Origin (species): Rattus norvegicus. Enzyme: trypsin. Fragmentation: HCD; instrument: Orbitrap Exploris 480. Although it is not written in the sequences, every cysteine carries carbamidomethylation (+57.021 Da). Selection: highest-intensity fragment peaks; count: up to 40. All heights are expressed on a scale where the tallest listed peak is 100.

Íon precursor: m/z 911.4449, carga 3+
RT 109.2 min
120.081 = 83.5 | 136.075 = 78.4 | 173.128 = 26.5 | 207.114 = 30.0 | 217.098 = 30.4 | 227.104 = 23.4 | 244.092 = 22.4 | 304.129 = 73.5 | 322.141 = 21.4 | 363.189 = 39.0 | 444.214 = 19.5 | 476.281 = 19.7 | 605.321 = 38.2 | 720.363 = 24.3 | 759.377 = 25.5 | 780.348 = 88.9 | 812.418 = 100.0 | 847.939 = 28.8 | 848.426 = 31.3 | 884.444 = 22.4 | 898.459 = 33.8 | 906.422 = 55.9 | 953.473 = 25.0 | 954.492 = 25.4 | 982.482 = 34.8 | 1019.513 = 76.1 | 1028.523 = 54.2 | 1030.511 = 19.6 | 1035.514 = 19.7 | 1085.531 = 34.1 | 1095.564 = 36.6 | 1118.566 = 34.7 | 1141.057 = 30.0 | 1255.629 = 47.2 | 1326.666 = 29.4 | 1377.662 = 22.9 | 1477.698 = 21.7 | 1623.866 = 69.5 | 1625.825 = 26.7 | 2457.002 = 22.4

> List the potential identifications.
1. FSSLQDMQTAPSLAHVLWDELSEK (confidence 99%)

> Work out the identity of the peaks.
* 120.081 = imm F
* 207.114 = a2
* 217.098 = b2-18
* 244.092 = int. QD
* 304.129 = b3-18
* 322.141 = b3
* 363.189 = y3
* 605.321 = y5
* 812.418 = y14(2+)
* 847.939 = y15(2+)
* 848.426 = b16-18(2+)
* 898.459 = y16(2+)
* 906.422 = y7
* 953.473 = y17-18(2+)
* 1019.513 = y8
* 1085.531 = y19(2+)
* 1118.566 = y9
* 1141.057 = y20-17(2+)
* 1255.629 = y10
* 1326.666 = y11
* 1477.698 = b14
* 1623.866 = y14

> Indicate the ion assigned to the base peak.
m/z 812.418: y14(2+), the last 14 residues (PSLAHVLWDELSEK), charge 2+.

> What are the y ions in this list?
y3, y5, y7, y8, y9, y10, y11, y14, y15, y16 and y19.

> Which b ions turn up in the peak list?
b3 and b14.

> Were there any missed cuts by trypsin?
Zero missed sites.